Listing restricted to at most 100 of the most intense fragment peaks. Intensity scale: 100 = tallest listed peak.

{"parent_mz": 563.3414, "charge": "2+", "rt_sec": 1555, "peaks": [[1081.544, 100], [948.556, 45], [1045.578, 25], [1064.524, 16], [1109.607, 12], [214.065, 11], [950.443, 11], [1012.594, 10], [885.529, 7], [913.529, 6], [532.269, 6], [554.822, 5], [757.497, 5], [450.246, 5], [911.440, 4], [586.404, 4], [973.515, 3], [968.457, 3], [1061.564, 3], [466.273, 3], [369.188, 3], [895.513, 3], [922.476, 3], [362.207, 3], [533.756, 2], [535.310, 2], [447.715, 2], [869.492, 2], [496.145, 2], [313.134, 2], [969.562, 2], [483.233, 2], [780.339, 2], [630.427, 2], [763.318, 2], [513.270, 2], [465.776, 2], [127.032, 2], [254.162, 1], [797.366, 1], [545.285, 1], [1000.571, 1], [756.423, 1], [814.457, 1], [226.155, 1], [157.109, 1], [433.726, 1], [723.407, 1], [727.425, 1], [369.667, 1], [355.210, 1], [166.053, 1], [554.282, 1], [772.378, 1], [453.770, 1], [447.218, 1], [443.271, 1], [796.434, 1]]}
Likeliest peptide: RPDLREKVI
Match confidence: strong
Could also be: none
PTMs: none
Precursor error: +1.5 ppm
Bonds covered: 4 of 8
Protein: 26S proteasome non-ATPase regulatory subunit 6 (PSMD6, Q15008)
Taxon: Homo sapiens
Observed mass: 1124.668 Da
Peaks accounted for:
mz,ion
254.16,b2
369.19,b3
554.82,precursor-NH3(2+)
757.50,y6
895.51,b7
969.56,y8

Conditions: Sample organism: Homo sapiens. Recorded for this sample: strain: C1R.B*07:02; material: B-lymphoblastoid cells; genotype: transfected with HLA-B*07:02; treatment: uninfected; extract: HLA class I peptides immunopurified with W6/32 antibody; fraction: pool 4. Undigested sample; no protease applied. Recorded on Q Exactive.